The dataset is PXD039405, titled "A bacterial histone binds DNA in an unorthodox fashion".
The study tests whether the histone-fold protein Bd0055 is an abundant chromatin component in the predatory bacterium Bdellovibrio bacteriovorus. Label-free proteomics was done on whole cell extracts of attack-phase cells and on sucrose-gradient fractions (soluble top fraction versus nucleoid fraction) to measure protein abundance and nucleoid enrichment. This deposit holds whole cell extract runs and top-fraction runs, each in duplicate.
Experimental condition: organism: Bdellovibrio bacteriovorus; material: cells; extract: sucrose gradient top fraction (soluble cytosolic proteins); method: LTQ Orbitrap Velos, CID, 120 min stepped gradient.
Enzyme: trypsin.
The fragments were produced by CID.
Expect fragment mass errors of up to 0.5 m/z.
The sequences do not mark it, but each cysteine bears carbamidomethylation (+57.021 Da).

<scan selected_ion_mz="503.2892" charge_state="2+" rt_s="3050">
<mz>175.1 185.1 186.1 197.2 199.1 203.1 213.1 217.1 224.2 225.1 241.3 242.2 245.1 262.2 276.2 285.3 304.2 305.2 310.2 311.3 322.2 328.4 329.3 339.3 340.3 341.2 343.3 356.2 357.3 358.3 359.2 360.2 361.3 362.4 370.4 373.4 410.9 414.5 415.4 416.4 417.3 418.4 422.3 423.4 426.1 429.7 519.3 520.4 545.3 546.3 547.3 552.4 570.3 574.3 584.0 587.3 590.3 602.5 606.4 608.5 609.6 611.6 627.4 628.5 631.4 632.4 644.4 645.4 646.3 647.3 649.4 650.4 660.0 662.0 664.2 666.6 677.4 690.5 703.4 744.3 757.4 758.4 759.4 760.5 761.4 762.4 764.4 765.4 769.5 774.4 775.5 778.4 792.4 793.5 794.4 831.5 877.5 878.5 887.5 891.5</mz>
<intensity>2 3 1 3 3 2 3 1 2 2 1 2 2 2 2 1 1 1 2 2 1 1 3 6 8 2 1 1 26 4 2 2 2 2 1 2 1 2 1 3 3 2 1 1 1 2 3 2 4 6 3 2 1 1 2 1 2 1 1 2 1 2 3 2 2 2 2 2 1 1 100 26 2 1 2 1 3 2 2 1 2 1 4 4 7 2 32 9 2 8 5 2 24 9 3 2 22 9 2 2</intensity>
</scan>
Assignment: KLDPYLTR (99%)
Modifications: none
Bond coverage: 5 of 7
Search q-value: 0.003
Protein match: Nucleotide-utilizing enzyme (cinA, Q6MNP3)
Neutral mass: 1004.564 Da
Ion assignments:
175.1: y1
224.2: b2-H2O
242.2: b2
329.3: a3
339.3: b3-H2O
340.3: b3-NH3
357.3: b3
358.3: b3 isotope
552.4: y4
632.4: y5-NH3
649.4: y5
650.4: y5 isotope
764.4: y6
765.4: y6 isotope
831.5: b7
877.5: y7
878.5: y7 isotope